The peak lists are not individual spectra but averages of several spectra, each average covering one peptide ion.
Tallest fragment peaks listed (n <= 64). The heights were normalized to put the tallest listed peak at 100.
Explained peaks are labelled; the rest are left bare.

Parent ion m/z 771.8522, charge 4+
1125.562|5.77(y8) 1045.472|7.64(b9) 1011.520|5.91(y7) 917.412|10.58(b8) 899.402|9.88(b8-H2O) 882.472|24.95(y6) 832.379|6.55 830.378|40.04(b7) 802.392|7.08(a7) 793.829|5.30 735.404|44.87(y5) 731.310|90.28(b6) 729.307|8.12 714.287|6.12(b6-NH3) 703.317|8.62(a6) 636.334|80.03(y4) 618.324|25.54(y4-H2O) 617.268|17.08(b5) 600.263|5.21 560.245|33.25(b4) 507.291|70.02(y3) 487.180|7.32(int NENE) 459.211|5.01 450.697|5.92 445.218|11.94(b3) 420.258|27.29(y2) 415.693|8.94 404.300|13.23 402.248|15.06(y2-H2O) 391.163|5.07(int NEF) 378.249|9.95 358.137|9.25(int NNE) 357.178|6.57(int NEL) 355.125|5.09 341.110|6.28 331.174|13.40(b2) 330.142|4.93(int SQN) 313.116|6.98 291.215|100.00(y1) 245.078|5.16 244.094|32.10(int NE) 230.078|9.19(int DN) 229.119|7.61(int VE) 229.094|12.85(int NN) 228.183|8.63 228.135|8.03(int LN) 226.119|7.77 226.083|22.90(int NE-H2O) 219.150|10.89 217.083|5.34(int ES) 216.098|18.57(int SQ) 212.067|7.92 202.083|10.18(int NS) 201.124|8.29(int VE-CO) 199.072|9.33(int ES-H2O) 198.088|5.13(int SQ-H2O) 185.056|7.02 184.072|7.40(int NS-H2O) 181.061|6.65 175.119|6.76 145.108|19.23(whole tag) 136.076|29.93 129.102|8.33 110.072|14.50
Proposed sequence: [iTRAQ4plex]-ADNDGNVSQNSNNELNENEFVESEK[iTRAQ4plex] (confidence 99%)
PTMs: an iTRAQ 4-plex tag on the N-terminus and an iTRAQ 4-plex tag on K25 | Molecular formula: C119[13C]6H194N36[15N]2O53 | Theoretical neutral mass: 3083.3795 Da | Intensity explained: 81% | Cleavages seen: 16 of 24 | Residues whose order the peaks leave open: A1-D2, N10-E17

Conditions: The sample was taken from Plasmodium falciparum. Fragmentation technique: HCD.